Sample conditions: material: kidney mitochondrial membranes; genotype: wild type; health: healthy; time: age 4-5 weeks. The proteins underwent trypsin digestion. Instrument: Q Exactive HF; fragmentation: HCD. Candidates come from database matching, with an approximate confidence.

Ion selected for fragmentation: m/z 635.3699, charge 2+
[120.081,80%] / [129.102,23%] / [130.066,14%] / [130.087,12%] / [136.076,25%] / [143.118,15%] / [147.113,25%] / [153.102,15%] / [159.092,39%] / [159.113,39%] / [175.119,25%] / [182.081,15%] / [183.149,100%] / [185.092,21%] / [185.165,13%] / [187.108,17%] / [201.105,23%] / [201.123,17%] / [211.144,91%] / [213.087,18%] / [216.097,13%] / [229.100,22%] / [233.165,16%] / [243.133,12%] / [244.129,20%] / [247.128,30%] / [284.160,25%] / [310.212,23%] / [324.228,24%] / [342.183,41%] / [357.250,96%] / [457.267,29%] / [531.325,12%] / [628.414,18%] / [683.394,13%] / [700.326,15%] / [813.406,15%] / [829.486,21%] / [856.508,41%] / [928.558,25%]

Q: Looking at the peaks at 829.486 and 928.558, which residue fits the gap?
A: The separation is 99.072, consistent with valine (V) at residue mass 99.068.

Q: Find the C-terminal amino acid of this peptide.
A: The residue is lysine (K).

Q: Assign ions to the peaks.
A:
  147.113 y1
  357.250 y3
  829.486 y7
  928.558 y8
  229.100 b2
  342.183 b3
  129.102 y1-H2O
  130.087 y1-NH3
  201.105 a2
  310.212 internal PIV

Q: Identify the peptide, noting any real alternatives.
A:
1. MPIVLEMVPLK (99%)

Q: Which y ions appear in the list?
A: y1, y3, y7 and y8.

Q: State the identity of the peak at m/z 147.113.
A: The identity of the m/z 147.113 peak is y1: the last residue (K), charge 1+.

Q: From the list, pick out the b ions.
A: b2 and b3.